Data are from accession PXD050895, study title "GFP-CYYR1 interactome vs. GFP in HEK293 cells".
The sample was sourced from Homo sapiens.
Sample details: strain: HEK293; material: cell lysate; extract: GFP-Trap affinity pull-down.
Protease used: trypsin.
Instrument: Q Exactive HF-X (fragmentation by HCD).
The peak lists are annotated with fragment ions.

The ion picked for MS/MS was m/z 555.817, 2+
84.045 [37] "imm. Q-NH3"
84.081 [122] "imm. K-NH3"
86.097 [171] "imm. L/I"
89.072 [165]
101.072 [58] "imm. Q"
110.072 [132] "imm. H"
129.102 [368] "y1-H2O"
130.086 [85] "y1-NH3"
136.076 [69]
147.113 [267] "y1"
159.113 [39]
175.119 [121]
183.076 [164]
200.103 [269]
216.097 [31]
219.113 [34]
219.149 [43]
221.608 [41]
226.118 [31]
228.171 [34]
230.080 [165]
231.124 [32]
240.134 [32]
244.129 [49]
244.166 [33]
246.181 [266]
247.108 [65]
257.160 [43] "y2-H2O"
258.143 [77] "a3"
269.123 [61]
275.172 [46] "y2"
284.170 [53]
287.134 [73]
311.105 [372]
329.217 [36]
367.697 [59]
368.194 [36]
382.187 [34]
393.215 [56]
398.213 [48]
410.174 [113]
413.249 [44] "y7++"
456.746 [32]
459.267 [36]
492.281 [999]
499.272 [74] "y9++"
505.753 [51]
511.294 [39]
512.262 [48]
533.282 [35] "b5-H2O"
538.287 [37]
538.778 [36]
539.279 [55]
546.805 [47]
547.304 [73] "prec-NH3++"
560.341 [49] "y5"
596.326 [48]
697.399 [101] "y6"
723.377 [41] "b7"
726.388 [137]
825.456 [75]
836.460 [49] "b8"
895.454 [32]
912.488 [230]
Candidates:
1. LGDKHATLQK (0.99)
Mods: none
Species: Homo sapiens
Further peaks fit a co-eluting peptide: AQSVSQINHK/2 at m/z 556.30, with b2 200.10, y2 284.17, b3 287.13, y3 398.21, y4 511.29, y6 726.39, y7 825.46, y8 912.49